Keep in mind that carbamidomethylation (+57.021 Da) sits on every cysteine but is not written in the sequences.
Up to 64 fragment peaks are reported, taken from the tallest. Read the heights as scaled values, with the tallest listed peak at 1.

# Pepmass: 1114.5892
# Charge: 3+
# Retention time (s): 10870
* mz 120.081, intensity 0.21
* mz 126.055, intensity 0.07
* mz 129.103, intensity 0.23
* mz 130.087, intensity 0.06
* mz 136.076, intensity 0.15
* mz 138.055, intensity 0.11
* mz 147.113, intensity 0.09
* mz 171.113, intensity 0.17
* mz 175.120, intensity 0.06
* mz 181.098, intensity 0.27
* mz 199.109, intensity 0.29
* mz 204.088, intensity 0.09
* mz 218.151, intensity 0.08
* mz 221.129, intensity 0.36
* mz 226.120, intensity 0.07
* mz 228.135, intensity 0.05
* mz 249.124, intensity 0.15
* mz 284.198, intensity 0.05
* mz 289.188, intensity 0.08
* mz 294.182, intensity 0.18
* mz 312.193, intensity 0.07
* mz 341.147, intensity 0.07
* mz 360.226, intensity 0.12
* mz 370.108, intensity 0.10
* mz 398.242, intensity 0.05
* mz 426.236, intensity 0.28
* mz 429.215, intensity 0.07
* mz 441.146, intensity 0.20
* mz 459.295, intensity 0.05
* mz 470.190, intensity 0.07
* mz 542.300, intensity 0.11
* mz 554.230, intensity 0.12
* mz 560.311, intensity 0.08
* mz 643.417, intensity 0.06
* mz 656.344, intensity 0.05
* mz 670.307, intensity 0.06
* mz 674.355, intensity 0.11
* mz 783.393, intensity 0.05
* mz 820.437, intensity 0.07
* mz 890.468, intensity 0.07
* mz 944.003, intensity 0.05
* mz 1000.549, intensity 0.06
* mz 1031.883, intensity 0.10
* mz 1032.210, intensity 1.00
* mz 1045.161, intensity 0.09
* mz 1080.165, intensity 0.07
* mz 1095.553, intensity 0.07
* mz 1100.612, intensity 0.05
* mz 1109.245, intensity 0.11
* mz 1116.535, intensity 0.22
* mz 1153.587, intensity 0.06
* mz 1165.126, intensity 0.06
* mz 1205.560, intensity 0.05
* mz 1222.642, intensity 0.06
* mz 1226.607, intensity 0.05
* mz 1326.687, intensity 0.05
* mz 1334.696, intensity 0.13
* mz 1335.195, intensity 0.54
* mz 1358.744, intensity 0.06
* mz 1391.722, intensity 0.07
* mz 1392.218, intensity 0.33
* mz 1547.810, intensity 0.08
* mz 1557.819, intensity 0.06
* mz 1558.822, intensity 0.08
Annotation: y1 at 147.11, y2 at 218.15, y3 at 289.19, y4 at 360.23, y5 at 459.30, y7 at 643.42, y16 at 1557.82, y26^2 at 1334.70, y27^2 at 1391.72, b2 at 249.12, b5 at 560.31, b6 at 674.36, y1-H2O at 129.10, y1-NH3 at 130.09, y17-NH3^2 at 820.44, b4-H2O at 429.22, b5-H2O at 542.30, b6-H2O at 656.34, a2 at 221.13, internal LAV at 284.20, internal PTI-H2O at 294.18, internal PTI at 312.19, internal PQD at 341.15, internal PTIN at 426.24, internal PQDE at 470.19, internal PQDETV at 670.31, immonium F at 120.08, y16 iso1 at 1558.82
Candidates, best first:
* TFPTINPQDETVITQVAEGDKADIDLAVAAAK [90%]
Modifications: none | Formula: C146H237N37O52 | Calculated monoisotopic mass: 3340.7038 Da | Precursor error: +12.5 ppm | Explained intensity: 38% | Bond coverage: 10 of 31 | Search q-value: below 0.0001 | Protein's organism: Bombyx mori | Measured neutral mass: 3340.746 Da

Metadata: The sample is from Bombyx mori. Recorded for this sample: extract: HILIC glycopeptide enrichment, trypsin in-solution digest. The protein sample was treated with trypsin for digestion. Peptides were fragmented with HCD and the spectra were recorded on Q Exactive HF.